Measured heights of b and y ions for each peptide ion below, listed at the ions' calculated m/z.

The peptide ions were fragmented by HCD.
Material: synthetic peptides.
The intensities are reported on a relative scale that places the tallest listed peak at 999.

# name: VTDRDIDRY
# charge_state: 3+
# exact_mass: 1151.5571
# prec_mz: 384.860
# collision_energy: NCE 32
182.081	95 "y(1)+"
201.123	29 "b(2)+"
338.182	279 "y(2)+"
419.214	247 "y(6)++"
453.209	88 "y(3)+"
476.728	194 "y(7)++"
527.252	999 "y(8)++"
566.293	113 "y(4)+"
681.320	127 "y(5)+"

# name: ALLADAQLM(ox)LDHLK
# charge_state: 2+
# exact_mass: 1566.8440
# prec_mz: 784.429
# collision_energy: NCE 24
147.113	127 "y(1)+"
185.128	525 "b(2)+"
260.197	106 "y(2)+"
298.213	556 "b(3)+"
369.250	225 "b(4)+"
397.256	176 "y(3)+"
484.277	201 "b(5)+"
512.283	182 "y(4)+"
542.795	64 "y(9)++"
555.314	126 "b(6)+"
600.308	166 "y(10)++"
625.367	150 "y(5)+"
635.827	457 "y(11)++"
654.834	46 "b(12)++"
683.372	195 "b(7)+"
692.369	999 "y(12)++"
711.376	18 "b(13)++"
748.911	92 "y(13)++"
772.402	289 "y(6)+"
796.456	110 "b(8)+"
885.486	324 "y(7)+"
943.492	70 "b(9)+"
1013.545	271 "y(8)+"
1056.576	52 "b(10)+"
1084.582	341 "y(9)+"
1171.603	63 "b(11)+"
1199.609	515 "y(10)+"
1270.646	469 "y(11)+"
1308.662	82 "b(12)+"
1383.730	137 "y(12)+"
1421.746	72 "b(13)+"

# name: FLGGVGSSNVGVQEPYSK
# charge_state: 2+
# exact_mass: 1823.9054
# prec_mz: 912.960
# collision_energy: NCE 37
147.113	50 "y(1)+"
234.145	337 "y(2)+"
261.160	159 "b(2)+"
318.181	55 "b(3)+"
375.203	81 "b(4)+"
397.208	121 "y(3)+"
494.261	999 "y(4)+"
623.304	123 "y(5)+"
751.362	133 "y(6)+"
850.430	62 "y(7)+"
907.452	332 "y(8)+"
1006.520	78 "y(9)+"
1120.563	64 "y(10)+"
1207.595	62 "y(11)+"
1294.627	31 "y(12)+"
1351.649	113 "y(13)+"

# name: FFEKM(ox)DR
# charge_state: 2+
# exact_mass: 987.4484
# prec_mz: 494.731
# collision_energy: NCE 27
175.119	196 "y(1)+"
283.142	28 "y(4)++"
290.146	36 "y(2)+"
295.144	396 "b(2)+"
347.663	186 "y(5)++"
421.197	834 "y(6)++"
424.187	103 "b(3)+"
437.181	172 "y(3)+"
552.282	10 "b(4)+"
565.276	371 "y(4)+"
694.319	999 "y(5)+"
699.317	10 "b(5)+"
814.344	93 "b(6)+"
841.387	179 "y(6)+"

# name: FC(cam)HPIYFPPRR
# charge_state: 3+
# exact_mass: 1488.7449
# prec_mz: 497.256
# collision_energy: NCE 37
175.119	520 "y(1)+"
263.166	79 "y(4)++"
308.106	46 "b(2)+"
336.701	53 "y(5)++"
418.232	108 "y(6)++"
428.273	71 "y(3)+"
445.165	90 "b(3)+"
474.774	94 "y(7)++"
523.301	999 "y(8)++"
525.326	293 "y(4)+"
591.830	53 "y(9)++"
671.846	26 "y(10)++"
672.394	129 "y(5)+"
835.457	156 "y(6)+"
948.541	71 "y(7)+"
1045.594	67 "y(8)+"

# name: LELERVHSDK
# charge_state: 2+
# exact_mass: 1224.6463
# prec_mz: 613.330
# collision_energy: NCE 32
147.113	762 "y(1)+"
243.134	938 "b(2)+"
262.140	551 "y(2)+"
349.172	999 "y(3)+"
356.218	57 "b(3)+"
439.248	267 "b(7)++"
482.764	174 "b(8)++"
485.261	55 "b(4)+"
486.231	377 "y(4)+"
492.267	931 "y(8)++"
540.278	913 "b(9)++"
556.788	467 "y(9)++"
585.299	166 "y(5)+"
641.362	346 "b(5)+"
740.430	290 "b(6)+"
741.400	232 "y(6)+"
870.443	283 "y(7)+"
877.489	811 "b(7)+"
964.521	209 "b(8)+"
983.527	652 "y(8)+"
1079.548	552 "b(9)+"
1112.569	264 "y(9)+"

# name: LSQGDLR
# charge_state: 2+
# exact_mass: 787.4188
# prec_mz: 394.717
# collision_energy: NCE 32
175.119	158 "y(1)+"
201.123	89 "b(2)+"
230.629	5 "y(4)++"
288.203	999 "y(2)+"
294.659	8 "y(5)++"
329.182	1 "b(3)+"
338.175	7 "y(6)++"
386.203	15 "b(4)+"
403.230	43 "y(3)+"
460.251	268 "y(4)+"
501.230	8 "b(5)+"
588.310	353 "y(5)+"
675.342	702 "y(6)+"